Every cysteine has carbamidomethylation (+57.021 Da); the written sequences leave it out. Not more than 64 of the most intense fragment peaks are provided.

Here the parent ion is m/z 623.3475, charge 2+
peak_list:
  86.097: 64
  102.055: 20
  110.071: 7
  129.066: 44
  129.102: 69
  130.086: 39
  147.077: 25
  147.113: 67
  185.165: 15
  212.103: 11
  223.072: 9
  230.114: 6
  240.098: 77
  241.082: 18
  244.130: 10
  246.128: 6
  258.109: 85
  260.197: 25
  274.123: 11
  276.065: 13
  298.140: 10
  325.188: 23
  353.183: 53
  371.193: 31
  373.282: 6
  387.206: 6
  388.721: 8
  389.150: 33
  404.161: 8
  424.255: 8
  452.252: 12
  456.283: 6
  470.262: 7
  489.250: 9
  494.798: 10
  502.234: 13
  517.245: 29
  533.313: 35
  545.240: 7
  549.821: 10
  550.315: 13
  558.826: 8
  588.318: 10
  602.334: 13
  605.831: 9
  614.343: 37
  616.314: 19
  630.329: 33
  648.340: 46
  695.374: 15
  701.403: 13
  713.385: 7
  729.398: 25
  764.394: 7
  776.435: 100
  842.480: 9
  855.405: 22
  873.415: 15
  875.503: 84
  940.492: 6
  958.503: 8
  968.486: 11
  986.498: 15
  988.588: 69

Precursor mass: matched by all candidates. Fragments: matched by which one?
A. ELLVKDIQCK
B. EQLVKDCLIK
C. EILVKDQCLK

EQLVKDCLIK, listed as B.

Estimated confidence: secure
What each peak is:
ion	m/z
y1+	147.113
y2+	260.197
y3+	373.282
y4+	533.313
y5+	648.340
y6+	776.435
y6++	388.721
y7+	875.503
y8+	988.588
y8++	494.798
y9++	558.826
b2+	258.109
b3+	371.193
b4+	470.262
b6+	713.385
b7+	873.415
b8+	986.498
y1-H2O+	129.102
y1-NH3+	130.086
y5-H2O+	630.329
y9-H2O++	549.821
b2-H2O+	240.098
b2-NH3+	241.082
b3-H2O+	353.183
b4-H2O+	452.252
b6-H2O+	695.374
b7-H2O+	855.405
b8-H2O+	968.486
a1+	102.055
a2+	230.114
a8+	958.503
precursor-H2O++	614.343
int(KD)	244.130
int(CL-CO)	246.128
int(CL)	274.123
int(DC)	276.065
int(CLI)	387.206
int(DCL)	389.150
int(KDC)	404.161
int(LVKD)	456.283
int(DCLI)	502.234
int(KDCL)	517.245
imm. L/I	86.097
y9-H2O++ isotope	550.315